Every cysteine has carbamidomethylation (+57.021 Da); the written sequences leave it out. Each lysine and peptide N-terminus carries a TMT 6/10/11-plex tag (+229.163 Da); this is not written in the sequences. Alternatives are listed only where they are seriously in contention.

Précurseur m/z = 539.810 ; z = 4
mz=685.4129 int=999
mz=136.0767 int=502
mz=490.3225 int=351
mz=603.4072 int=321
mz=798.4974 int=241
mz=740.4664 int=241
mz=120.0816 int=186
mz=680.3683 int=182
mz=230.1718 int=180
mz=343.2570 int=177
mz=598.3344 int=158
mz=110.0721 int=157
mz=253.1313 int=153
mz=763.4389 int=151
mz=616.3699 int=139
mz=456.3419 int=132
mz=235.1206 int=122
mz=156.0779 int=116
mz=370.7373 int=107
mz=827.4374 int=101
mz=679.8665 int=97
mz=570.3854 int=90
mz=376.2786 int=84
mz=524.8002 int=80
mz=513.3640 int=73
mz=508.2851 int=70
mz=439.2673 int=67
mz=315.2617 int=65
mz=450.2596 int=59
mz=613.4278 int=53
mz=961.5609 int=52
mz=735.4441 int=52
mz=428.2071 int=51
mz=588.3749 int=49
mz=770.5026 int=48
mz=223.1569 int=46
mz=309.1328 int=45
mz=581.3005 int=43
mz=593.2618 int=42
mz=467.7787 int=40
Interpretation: LIGGDLYFNGHHINK
Match confidence: 99%
Competing matches: none
Theoretical neutral mass: 2155.1944 Da; Cleavages seen: 14 of 14; Species: Desulfitobacterium hafniense; Precursor neutral mass: 2155.211 Da
Fragment assignments: 685.4129 = b5; 136.0767 = imm Y; 490.3225 = y2; 603.4072 = y3; 798.4974 = b6; 740.4664 = y4; 120.0816 = imm F; 230.1718 = whole tag; 343.2570 = b1; 598.3344 = y8^2+; 110.0721 = imm H; 456.3419 = b2; 370.7373 = y4^2+; 679.8665 = y9^2+; 570.3854 = b4; 376.2786 = y1; 524.8002 = y7^2+; 513.3640 = b3; 439.2673 = y5^2+; 315.2617 = a1; 961.5609 = b7; 770.5026 = a6; 309.1328 = int(NGH); 467.7787 = y6^2+

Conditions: Derived from Desulfitobacterium hafniense DCB-2. Sample conditions: strain: DCB-2; material: cells; extract: OFF-Gel peptide fraction; fraction: 10. enzyme=trypsin. Instrument: Orbitrap Fusion Lumos; fragmentation: HCD.